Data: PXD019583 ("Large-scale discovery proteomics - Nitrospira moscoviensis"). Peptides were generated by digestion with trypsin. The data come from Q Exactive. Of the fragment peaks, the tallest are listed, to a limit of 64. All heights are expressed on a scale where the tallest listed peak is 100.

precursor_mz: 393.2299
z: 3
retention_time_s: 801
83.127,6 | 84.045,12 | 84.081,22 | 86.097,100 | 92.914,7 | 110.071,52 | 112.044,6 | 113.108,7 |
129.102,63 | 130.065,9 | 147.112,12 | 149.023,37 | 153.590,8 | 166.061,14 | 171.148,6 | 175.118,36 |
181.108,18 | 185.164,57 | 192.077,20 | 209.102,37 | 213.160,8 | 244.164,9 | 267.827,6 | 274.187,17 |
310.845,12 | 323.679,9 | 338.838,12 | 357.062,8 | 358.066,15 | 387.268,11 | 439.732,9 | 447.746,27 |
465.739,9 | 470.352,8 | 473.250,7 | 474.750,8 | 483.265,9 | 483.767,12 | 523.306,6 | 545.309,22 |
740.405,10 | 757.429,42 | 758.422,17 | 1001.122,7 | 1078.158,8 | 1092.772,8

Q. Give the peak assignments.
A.
mz,ion
175.118,y1
274.187,y2
387.268,y3
757.429,y6
447.746,y7^2
483.265,y8^2
213.160,b2
740.405,y6-NH3
474.750,y8-NH3^2
185.164,a2
181.108,int AH-CO
209.102,int AH
84.045,imm Q-NH3
86.097,imm L/I
110.071,imm H

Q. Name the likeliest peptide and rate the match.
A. VIAHNQQIVR, high

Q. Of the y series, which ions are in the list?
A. y1, y2, y3, y6, y7 and y8.

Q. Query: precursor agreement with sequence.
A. From the calculated m/z, 393.2315, an error of -4.1 ppm follows.

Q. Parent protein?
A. D-beta-D-heptose 7-phosphate kinase, domain I of bifunctional protein HldE (rfaEa, A0A0K2GFG7), residues 127 to 136.